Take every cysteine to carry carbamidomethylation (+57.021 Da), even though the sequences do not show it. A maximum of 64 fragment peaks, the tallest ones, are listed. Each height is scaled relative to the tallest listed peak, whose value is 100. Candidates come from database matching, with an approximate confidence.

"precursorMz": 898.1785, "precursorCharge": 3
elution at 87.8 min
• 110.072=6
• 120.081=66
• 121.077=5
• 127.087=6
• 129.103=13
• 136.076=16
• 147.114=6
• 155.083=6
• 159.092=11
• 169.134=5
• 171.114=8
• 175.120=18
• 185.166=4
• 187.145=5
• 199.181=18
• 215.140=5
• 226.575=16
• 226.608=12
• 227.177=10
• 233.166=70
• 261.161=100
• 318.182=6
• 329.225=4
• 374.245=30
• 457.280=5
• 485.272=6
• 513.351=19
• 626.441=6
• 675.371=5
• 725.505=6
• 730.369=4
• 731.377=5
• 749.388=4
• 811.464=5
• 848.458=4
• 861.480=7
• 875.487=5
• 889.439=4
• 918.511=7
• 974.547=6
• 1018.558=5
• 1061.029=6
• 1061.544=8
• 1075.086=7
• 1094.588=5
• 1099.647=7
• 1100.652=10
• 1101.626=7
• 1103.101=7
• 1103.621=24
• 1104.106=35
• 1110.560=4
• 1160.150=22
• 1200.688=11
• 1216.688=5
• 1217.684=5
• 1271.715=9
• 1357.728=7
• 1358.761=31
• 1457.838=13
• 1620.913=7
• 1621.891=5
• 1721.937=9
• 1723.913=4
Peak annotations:
b2	261.161
a2	233.166
imm(F)	120.081
y13	1358.761
b3	374.245
y22(2+)	1103.621
y23(2+)	1160.150
y4	513.351
int. LI-CO	199.181
y1	175.120
imm(Y)	136.076
y14	1457.838
y11	1200.688
int. LI	227.177
y12	1271.715
y16	1721.937
int. LG	171.114
y15	1620.913
y21(2+)	1075.086
y10	1099.647
y16(2+)	861.480
y6	725.505
y5	626.441
y18(2+)	974.547
int. LT-CO	187.145
y24(3+)	811.464
y22-H2O(2+)	1094.588
b12-H2O	1217.684
y24(2+)	1216.688
int. LT	215.140
Suggested sequence: FLILGGGSLLTYVSATSTGEVLPIKR
P(correct): 0.99
Other contenders: nothing close
PTMs: none | Formula: C124H206N30O36 | Theoretical neutral mass: 2691.5211 Da | Precursor mass error: -2.8 ppm | Backbone bonds with an ion: 16 of 25 | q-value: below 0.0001 | Measured neutral mass: 2691.514 Da | Order not fixed by the main ion series: F1-L2, G6-S8, S17-E20, P23-K25

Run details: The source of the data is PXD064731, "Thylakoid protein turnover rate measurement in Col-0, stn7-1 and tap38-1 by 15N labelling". The sample was prepared from Arabidopsis thaliana. Protein digestion was performed with trypsin. Fragmentation: HCD; instrument: Orbitrap Exploris 240.